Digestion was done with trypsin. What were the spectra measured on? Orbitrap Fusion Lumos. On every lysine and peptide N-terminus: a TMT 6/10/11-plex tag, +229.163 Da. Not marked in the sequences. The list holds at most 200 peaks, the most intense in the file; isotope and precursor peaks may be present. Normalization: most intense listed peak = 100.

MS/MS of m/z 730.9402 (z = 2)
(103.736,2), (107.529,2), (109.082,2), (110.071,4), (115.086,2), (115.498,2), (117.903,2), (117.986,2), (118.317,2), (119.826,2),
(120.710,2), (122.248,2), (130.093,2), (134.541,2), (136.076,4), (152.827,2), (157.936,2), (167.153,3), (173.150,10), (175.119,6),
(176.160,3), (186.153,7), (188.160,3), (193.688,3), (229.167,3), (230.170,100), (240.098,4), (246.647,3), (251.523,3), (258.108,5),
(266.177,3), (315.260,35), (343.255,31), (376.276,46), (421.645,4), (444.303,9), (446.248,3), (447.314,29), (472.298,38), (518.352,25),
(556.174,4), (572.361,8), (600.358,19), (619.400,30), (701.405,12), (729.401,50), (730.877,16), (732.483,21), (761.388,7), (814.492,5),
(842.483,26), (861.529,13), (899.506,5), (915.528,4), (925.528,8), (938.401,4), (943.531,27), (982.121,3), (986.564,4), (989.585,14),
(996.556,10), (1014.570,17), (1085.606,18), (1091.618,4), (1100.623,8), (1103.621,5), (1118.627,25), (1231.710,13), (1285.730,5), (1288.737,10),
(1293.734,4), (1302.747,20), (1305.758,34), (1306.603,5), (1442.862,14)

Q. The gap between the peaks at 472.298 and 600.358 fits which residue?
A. Measured gap 128.060 versus residue mass 128.059: a match to glutamine (Q).

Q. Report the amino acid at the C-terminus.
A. Lysine, K.

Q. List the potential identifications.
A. IEQELTAAK - 0.99

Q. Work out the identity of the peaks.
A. tag ion at 230.170; y1 at 376.276; b2 at 472.298; a1 at 315.260; b1 at 343.255; y4 at 619.400; y2 at 447.314; b6 at 943.531; b5 at 842.483; y3 at 518.352; y8 at 1118.627; b3 at 600.358; b8 at 1085.606; b7 at 1014.570; y7 at 989.585; y6 at 861.529; b7-18 at 996.556; a2 at 444.303; a3 at 572.361; b6-18 at 925.528; y8-18 at 1100.623; int(EQ) at 258.108; a5 at 814.492; int(EQ-18) at 240.098